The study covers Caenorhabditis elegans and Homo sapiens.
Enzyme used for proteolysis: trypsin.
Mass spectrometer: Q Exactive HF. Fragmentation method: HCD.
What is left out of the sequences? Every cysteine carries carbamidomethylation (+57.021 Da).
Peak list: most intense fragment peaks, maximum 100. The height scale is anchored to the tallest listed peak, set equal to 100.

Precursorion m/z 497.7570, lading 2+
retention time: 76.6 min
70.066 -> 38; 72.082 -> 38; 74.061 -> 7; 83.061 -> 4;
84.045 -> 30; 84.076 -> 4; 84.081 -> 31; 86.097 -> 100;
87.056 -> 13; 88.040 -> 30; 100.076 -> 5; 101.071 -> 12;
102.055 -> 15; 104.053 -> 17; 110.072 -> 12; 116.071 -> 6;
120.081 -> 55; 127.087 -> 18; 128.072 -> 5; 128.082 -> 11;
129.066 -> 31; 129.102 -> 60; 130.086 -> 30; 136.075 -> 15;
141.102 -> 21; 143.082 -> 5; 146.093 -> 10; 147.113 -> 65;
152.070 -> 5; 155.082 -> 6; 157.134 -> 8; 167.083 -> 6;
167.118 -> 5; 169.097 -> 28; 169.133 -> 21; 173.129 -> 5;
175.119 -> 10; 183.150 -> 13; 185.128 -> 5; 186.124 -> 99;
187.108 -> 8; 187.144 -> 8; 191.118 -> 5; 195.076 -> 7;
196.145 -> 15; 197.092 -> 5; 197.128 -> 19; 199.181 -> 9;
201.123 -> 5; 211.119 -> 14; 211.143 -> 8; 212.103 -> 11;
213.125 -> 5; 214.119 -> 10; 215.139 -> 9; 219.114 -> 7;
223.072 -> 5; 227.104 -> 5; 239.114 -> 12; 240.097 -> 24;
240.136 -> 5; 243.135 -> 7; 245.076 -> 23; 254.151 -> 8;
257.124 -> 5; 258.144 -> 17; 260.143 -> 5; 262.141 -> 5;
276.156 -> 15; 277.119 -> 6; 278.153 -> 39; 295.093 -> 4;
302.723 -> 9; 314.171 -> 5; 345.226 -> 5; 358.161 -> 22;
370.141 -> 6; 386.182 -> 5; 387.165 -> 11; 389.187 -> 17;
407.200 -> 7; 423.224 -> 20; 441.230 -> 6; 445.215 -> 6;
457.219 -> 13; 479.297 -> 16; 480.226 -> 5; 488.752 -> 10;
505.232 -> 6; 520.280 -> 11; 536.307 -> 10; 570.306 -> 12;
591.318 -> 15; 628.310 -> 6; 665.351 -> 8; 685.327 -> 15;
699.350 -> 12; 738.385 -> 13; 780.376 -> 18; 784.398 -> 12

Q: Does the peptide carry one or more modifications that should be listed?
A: No.

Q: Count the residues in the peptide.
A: Its length is 8 residues.

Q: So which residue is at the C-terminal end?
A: The residue is lysine (K).

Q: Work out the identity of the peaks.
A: 147.113 (y1 +K), 278.153 (y2 +M), 407.200 (y3 +E), 520.280 (y4 +L), 591.318 (y5 +A), 738.385 (y6 +F), 257.124 (b2 +QQ), 129.102 (y1-H2O), 130.086 (y1-NH3), 260.143 (y2-H2O), 389.187 (y3-H2O), 239.114 (b2-H2O), 240.097 (b2-NH3), 386.182 (b3-H2O), 387.165 (b3-NH3), 457.219 (b4-H2O), 570.306 (b5-H2O), 699.350 (b6-H2O), 101.071 (a1), 488.752 (parent-H2O++), 314.171 (internal ALE), 84.045 (imm(E-H2O)), 84.081 (imm(K-NH3)), 86.097 (imm(L/I)), 102.055 (imm(E)), 104.053 (imm(M)), 120.081 (imm(F))

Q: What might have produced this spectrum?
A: QQFALEMK 99%

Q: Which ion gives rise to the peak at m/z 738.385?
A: Assignment for m/z 738.385: y6, i.e. the last 6 residues (FALEMK), charge 1+.

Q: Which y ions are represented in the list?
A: y1, y2, y3, y4, y5 and y6.